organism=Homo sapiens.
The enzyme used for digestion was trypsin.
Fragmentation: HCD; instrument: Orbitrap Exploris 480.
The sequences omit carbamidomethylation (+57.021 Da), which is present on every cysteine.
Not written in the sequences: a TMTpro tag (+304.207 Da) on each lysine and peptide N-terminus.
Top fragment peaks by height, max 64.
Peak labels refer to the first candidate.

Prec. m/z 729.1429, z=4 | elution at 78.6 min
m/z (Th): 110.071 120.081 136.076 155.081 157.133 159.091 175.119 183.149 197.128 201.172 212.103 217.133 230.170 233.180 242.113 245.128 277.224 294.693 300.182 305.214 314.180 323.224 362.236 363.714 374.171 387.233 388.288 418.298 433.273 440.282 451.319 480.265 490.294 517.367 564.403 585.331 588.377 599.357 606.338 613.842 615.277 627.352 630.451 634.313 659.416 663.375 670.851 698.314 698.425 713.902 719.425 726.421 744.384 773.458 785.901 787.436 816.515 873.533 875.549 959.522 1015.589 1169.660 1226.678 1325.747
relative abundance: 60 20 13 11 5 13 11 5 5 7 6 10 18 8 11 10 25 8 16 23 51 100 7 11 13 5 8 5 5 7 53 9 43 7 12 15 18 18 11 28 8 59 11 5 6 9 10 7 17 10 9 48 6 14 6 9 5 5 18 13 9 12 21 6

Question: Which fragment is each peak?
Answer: 110.07 [imm. H], 120.08 [imm. F], 155.08 [internal-PG], 197.13 [internal-VP], 217.13 [internal-PF-CO], 242.11 [internal-PGS], 245.13 [internal-PF], 294.69 [y2(2+)], 305.21 [cleaved tag], 314.18 [b3(2+)], 362.24 [b1], 363.71 [b4(2+)], 374.17 [internal-PFQ[+0.9840]], 387.23 [y5(2+)], 451.32 [y1], 480.27 [y7(2+)], 490.29 [b2], 585.33 [y9(2+)], 588.38 [y2], 599.36 [a3], 613.84 [y10(2+)], 615.28 [internal-PGSPFQ[+0.9840]], 627.35 [b3], 659.42 [y3], 663.38 [y11(2+)], 670.85 [b10(2+)], 698.43 [y4-H2O], 713.90 [y12(2+)], 726.42 [b4], 744.38 [b11(2+)], 773.46 [y5], 785.90 [b12-H2O(2+)], 787.44 [y13(2+)], 959.52 [y7], 1169.66 [y9], 1226.68 [y10], 1325.75 [y11]

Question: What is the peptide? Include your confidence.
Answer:
1) GQHVPGSPFQ[+0.9840]FTVGPLGEGGAHK	very likely

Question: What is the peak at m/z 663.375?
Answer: The signal at m/z 663.375 is annotated y11(2+): the last 11 residues (VGPLGEGGAHK), charge 2+.

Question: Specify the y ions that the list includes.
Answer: y1, y2, y3, y5, y7, y9, y10, y11, y12 and y13.